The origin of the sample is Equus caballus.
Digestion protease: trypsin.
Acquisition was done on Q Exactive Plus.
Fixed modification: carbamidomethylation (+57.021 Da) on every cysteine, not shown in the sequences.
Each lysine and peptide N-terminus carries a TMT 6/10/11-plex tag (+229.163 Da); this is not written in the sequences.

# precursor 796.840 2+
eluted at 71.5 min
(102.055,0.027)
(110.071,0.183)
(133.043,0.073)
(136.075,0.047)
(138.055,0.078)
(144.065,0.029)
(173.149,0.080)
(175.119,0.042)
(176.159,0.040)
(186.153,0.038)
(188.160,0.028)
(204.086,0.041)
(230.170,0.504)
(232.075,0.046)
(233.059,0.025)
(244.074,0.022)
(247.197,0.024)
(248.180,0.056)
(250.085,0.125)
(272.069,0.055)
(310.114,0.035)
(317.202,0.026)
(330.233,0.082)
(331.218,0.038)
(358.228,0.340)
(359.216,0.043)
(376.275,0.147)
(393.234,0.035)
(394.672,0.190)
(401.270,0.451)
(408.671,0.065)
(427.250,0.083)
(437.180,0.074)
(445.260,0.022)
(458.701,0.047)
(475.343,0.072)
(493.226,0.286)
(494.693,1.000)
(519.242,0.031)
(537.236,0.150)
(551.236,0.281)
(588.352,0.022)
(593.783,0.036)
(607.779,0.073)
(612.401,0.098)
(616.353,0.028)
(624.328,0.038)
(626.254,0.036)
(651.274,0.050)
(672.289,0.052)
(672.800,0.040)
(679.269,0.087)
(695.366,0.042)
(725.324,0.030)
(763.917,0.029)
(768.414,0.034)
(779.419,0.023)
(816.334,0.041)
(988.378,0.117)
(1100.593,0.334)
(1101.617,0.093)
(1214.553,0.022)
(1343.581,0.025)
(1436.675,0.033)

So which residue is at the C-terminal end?
Alanine, written A.

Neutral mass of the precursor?
1591.665 Da, calculated as (m/z − 1.00728) × 2.

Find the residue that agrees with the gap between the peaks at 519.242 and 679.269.
The separation is 160.027, consistent with cysteine (C) with carbamidomethylation at residue mass 160.031.

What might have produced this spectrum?
ECCHGDLLECA (almost certain)

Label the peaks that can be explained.
imm(E) (102.055), imm(H) (110.071), imm(C(cam)) (133.043), whole tag (230.170), y2-H2O (232.075), y2 (250.085), HGD internal (310.114), a1 (331.218), b1 (359.216), b5++ (437.180), b6++ (494.693), b2 (519.242), b7++ (551.236), b8++ (607.779), a3 (651.274), b9++ (672.289), b3 (679.269), b4 (816.334), b6 (988.378), b8 (1214.553), b9 (1343.581)